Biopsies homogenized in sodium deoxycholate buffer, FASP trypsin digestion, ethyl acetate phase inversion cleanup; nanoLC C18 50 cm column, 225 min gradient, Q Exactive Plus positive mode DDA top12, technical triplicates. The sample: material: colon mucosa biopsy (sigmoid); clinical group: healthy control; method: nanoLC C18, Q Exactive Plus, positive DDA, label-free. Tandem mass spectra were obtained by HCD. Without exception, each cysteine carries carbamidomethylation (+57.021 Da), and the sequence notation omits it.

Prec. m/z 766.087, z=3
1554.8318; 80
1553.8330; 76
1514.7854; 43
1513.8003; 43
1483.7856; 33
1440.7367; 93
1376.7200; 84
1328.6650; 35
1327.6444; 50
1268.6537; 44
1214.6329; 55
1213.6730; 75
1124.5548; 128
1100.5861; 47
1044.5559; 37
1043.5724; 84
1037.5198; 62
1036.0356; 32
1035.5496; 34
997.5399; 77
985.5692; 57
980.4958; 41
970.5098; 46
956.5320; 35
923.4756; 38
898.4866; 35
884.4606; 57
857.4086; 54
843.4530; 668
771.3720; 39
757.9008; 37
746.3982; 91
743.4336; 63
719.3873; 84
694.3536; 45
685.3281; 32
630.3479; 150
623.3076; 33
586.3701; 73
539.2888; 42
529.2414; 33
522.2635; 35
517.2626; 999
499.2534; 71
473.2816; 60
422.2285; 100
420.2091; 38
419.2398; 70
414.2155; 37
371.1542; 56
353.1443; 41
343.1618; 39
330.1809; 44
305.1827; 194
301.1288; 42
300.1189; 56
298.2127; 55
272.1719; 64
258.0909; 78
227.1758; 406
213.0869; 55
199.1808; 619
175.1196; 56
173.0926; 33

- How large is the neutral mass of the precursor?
  2295.239 Da. Working: subtract the proton mass 1.00728 from the m/z, then multiply by 3.

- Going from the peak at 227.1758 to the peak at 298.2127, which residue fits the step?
  gap=71.0369; residue=alanine (A); residue mass=71.0371

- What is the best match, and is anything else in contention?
  1) ILATN(deam)GVIHYIDELLIPDSAK (almost certain)

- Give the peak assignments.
    305.1827 y3
  420.2091 y4
  517.2626 y5
  630.3479 y6
  743.4336 y7
  985.5692 y9
  1100.5861 y10
  1213.6730 y11
  1376.7200 y12
  1513.8003 y13
  1035.5496 y19++
  227.1758 b2
  298.2127 b3
  1440.7367 b13
  1553.8330 b14
  499.2534 y5-H2O
  199.1808 a2
  173.0926 int AT
  213.0869 int PD
  300.1189 int PDS
  301.1288 int HY
  371.1542 int PDSA
  414.2155 int IHY
  529.2414 int HYID
  1554.8318 b14 M+1

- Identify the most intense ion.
  That peak, m/z 517.2626, is y5: the last 5 residues (PDSAK), charge 1+.

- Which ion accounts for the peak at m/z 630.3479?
  The identity of the m/z 630.3479 peak is y6: the last 6 residues (IPDSAK), charge 1+.

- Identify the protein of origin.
  Transforming growth factor-beta-induced protein ig-h3 (TGFBI, Q15582), residues 357 to 377.

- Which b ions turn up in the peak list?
  b2, b3, b13 and b14.